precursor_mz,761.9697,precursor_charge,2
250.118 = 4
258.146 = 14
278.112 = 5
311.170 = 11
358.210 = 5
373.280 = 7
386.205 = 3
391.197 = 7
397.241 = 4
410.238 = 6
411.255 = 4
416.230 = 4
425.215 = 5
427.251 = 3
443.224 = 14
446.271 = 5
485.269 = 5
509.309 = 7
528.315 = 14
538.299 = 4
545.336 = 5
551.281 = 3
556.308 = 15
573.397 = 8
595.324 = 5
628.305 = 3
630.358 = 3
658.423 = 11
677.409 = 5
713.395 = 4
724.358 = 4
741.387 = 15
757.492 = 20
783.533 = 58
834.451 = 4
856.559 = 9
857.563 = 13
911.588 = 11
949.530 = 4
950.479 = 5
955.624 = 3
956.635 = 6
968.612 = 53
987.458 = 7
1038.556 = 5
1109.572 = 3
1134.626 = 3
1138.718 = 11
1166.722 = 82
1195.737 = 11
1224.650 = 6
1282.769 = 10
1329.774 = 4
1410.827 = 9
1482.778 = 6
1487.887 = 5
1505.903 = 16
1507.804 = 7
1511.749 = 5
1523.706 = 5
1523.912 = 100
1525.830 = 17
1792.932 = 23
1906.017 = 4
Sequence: SGLVPNVVVLVATVR
Est. probability: 0.99
Backbone bonds with an ion: 8 of 14; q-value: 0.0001; From protein: Monofunctional C1-tetrahydrofolate synthase, mitochondrial (Mthfd1l, Q3V3R1); Residues: 730-744; Organism: Mus musculus; Neutral mass: 1521.925 Da; Specificity: one end was not made by the enzyme; Order not shown by the fragments: S1-L3, P5-N6, A12-R15
Fragment matches:
1166.722,y11
757.492,y7
258.146,b3
528.315,y5-17
311.170,int(VPN)
658.423,y6
856.559,y8
509.309,int(PNVVV)
410.238,int(VPNV)
545.336,y5
358.210,y3-17
446.271,y4
955.624,y9
551.281,b6-17

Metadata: Sampled organism(s): Mus musculus. Recorded for this sample: treatment: proximity-dependent biotinylation of Lima1 interactors; extract: anti-biotin antibody enrichment of biotinylated peptides. Digestion: trypsin. Instrument for these spectra: timsTOF Pro. Peaks come from MaxQuant's processed lists, in which most multiply charged fragments are given as 1+.